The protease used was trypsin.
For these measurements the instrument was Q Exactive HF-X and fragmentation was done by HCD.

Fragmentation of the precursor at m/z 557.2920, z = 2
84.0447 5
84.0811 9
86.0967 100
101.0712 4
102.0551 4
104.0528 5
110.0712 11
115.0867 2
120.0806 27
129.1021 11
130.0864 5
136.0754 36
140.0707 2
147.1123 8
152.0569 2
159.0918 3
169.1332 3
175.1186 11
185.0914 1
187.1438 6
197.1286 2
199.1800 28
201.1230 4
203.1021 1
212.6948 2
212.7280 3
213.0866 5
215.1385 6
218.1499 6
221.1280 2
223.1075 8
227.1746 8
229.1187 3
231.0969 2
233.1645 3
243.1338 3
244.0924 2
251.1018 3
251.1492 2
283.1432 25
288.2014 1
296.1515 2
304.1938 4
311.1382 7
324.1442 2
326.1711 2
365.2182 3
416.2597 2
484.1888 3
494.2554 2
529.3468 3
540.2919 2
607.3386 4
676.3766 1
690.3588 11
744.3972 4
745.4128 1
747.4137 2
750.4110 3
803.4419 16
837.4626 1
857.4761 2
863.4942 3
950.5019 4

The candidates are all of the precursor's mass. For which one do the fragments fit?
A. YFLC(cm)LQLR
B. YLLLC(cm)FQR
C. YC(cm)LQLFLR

Select A (YFLC(cm)LQLR).

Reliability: 99%
Fragment annotation:
mz,ion
84.0447,Imm-Q-17
86.0967,Imm-L/I
101.0712,Imm-Q
120.0806,Imm-F
136.0754,Imm-Y
175.1186,y1
283.1432,a2
288.2014,y2
311.1382,b2
416.2597,y3
529.3468,y4
690.3588,y5
803.4419,y6
950.5019,y7